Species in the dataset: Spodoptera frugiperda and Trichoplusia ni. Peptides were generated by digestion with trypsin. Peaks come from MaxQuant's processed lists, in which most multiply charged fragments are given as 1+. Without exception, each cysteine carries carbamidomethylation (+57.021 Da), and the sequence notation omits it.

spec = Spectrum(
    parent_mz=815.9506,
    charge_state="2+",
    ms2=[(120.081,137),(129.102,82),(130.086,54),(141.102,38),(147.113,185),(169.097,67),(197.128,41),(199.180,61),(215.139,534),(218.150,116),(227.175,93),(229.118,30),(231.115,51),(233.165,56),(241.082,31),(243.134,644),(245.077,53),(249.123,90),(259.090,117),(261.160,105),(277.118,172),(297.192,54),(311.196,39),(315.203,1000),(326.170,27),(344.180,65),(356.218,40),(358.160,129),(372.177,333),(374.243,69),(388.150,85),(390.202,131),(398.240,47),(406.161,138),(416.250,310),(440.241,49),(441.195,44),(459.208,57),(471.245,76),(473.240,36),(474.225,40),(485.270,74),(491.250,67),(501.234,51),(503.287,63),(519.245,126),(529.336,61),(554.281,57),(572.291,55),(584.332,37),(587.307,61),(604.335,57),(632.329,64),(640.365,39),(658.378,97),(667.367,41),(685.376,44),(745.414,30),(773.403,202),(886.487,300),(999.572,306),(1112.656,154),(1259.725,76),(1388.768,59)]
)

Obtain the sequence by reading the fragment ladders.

The precursor at m/z 815.9506, charge 2+, has a neutral mass of 1629.887 Da.

Here is the y series, read from the C-terminus and starting from water plus a proton (19.018):
y1 147.113: +128.095 = K
y2 218.150: +71.037 = A
y3 315.203: +97.053 = P
y4 416.250: +101.047 = T
y5 529.336: +113.086 = L/I
y6 658.378: +129.042 = E
y7 773.403: +115.025 = D
y8 886.487: +113.084 = L/I
y9 999.572: +113.085 = L/I
y10 1112.656: +113.084 = L/I
y11 1259.725: +147.069 = F
y12 1388.768: +129.043 = E
From the last y ion to the whole peptide (MH+): 242.13 = a gap (could be E + L/I, or K + N, in either order)

b series, N-terminal end first, starting from the mass of a proton (1.007):
b2 243.134: +242.127 = a gap (could be E + L/I, or K + N, in either order)
b3 372.177: +129.043 = E
b4 519.245: +147.068 = F
b5 632.329: +113.084 = L/I
b6 745.414: +113.085 = L/I

The steps fix [242.127 Da]EFLLLDELTPAK, where a mass stands for residues that they leave open. L is written for L/I.

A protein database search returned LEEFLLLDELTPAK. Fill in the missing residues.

242.127 Da is LE, whose residues add up to 242.127.
Total: 1629.887 Da calculated, 1629.887 Da from the precursor.

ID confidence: 99%
Assigned peaks:
y(3)	315.203
b(2)	243.134
a(2)	215.139
b(3)	372.177
y(4)	416.250
y(9)	999.572
y(8)	886.487
y(7)	773.403
y(1)	147.113
internal-EF	277.118
y(10)	1112.656
internal-EEF	406.161
immonium F	120.081
internal-EFL	390.202
internal-LDE	358.160
b(4)	519.245
internal-EE	259.090
y(2)	218.150
internal-FL	261.160
y(6)	658.378
internal-LL	227.175
internal-EF-CO	249.123
internal-EEF-H2O	388.150
y(1)-H2O	129.102
internal-LLDE	471.245
y(11)	1259.725
internal-FLL	374.243
a(4)	491.250
internal-PA	169.097
a(3)	344.180
b(5)	632.329
internal-EFLL	503.287
internal-LL-CO	199.180
y(5)	529.336
y(12)	1388.768
internal-DELT	459.208
a(5)	604.335
internal-FL-CO	233.165
y(3)-H2O	297.192
y(1)-NH3	130.086
internal-DE	245.077
b(4)-H2O	501.234
y(4)-H2O	398.240
y(6)-H2O	640.365
internal-PA-CO	141.102
internal-EE-H2O	241.082
internal-LD	229.118
b(6)	745.414